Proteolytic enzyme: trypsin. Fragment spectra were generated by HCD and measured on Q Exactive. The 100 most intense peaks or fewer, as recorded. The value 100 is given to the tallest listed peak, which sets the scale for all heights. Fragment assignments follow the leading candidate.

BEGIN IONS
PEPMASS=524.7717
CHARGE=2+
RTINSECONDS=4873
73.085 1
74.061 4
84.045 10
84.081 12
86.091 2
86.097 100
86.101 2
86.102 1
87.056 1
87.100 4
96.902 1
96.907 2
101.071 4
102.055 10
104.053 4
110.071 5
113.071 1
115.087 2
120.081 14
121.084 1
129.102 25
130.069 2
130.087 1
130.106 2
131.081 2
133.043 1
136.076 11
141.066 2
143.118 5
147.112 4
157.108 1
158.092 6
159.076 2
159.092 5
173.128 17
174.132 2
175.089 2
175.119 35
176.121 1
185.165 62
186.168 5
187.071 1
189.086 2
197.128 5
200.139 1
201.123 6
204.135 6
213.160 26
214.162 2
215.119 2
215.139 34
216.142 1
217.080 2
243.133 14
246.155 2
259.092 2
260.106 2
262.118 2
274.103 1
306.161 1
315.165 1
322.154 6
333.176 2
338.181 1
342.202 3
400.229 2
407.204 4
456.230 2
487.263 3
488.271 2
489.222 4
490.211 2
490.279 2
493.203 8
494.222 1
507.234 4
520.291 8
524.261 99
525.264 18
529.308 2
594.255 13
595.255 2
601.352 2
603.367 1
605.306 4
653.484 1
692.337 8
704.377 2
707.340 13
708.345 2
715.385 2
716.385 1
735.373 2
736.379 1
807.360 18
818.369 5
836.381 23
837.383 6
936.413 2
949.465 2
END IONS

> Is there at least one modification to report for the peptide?
Yes, the peptide has carbamidomethylation on C6.

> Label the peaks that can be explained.
mz,ion
86.097,imm L/I
185.165,a2
215.139,int(LT)
213.160,b2
129.102,y1-H2O
836.381,y7
243.133,int(LE)
594.255,y5
707.340,y6
84.081,imm K-NH3
84.045,imm E-H2O
102.055,imm E
493.203,y4
837.383,y7 M+1
204.135,y2
186.168,a2 M+1
197.128,int(LT-H2O)
818.369,y7-H2O
74.061,imm T
147.112,y1
342.202,b3
333.176,y3
595.255,y5 M+1
708.345,y6 M+1
949.465,y8
214.162,b2 M+1
159.076,int(EG-CO)
130.106,y1-H2O M+1
315.165,y3-H2O
133.043,imm C(cam)
187.071,int(EG)
130.087,y1-NH3
216.142,int(LT) M+1

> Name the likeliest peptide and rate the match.
VLELTC[Carbamidomethyl]EGK (confidence 99%)